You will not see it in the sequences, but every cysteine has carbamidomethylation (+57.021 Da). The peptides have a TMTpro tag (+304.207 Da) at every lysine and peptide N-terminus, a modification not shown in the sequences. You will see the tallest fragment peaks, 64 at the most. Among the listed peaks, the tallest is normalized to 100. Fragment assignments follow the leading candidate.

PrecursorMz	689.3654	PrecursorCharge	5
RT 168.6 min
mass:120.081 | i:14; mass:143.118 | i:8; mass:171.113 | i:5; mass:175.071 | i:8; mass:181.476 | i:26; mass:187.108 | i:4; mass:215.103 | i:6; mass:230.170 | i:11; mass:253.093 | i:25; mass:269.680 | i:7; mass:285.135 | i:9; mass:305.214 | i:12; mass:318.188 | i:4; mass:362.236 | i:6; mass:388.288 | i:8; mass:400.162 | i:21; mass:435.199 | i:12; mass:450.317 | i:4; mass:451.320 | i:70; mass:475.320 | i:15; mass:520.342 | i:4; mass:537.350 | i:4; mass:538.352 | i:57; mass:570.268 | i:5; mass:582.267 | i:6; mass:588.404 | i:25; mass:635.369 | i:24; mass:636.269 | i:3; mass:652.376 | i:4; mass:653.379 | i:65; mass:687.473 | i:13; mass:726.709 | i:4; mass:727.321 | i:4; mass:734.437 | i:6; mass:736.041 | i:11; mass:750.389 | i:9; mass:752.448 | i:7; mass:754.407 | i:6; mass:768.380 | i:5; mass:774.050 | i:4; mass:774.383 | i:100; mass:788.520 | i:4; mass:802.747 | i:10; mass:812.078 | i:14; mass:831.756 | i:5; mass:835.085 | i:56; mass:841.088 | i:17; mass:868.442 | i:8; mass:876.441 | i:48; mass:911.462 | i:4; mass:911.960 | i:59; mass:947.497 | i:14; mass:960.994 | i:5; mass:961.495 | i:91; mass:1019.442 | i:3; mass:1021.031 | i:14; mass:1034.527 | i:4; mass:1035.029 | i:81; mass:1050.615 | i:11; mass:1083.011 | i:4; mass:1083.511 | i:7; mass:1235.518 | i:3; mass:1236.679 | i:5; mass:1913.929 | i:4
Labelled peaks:
* 120.081 = imm. F
* 143.118 = int AV-CO
* 171.113 = int AV
* 187.108 = int SV
* 215.103 = int VD
* 253.093 = int HD
* 269.680 = y2^2+
* 285.135 = int FH
* 305.214 = tag ion
* 318.188 = y3-H2O^2+
* 362.236 = b1
* 400.162 = int FHD
* 451.320 = y1
* 475.320 = b2
* 520.342 = y2-H2O
* 538.352 = y2
* 588.404 = b3
* 635.369 = y3-H2O
* 653.379 = y3
* 687.473 = b4
* 734.437 = y4-H2O
* 736.041 = b17^3+
* 752.448 = y4
* 754.407 = b11^2+
* 774.383 = b18^3+
* 788.520 = b5
* 812.078 = b19^3+
* 841.088 = b20^3+
* 876.441 = b13^2+
* 911.960 = b14^2+
* 961.495 = b15^2+
* 1035.029 = b16^2+
* 1050.615 = b7
* 1236.679 = b9
Proposed sequence: GLIVTFDADRDEDAVFHDISVAVDSK - 99%
Matched intensity: 77%
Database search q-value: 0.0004
Protein: Adenylate kinase isoenzyme 5 (Ak5, Q920P5)
Neutral mass: 3441.791 Da
Residues the ladder does not order: F6-D7, A8-D9, R10-D11, E12-D13, V21-A22

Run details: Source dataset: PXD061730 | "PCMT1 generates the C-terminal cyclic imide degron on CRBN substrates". Species listed for the study: Homo sapiens and Mus musculus. Sample conditions: run type: fraction series; material: hippocampus; tmt channels: wild type and Crbn knockout mice (4 each); fraction: 7. The digestion used trypsin. Spectra were acquired by HCD fragmentation; the instrument was Orbitrap Eclipse.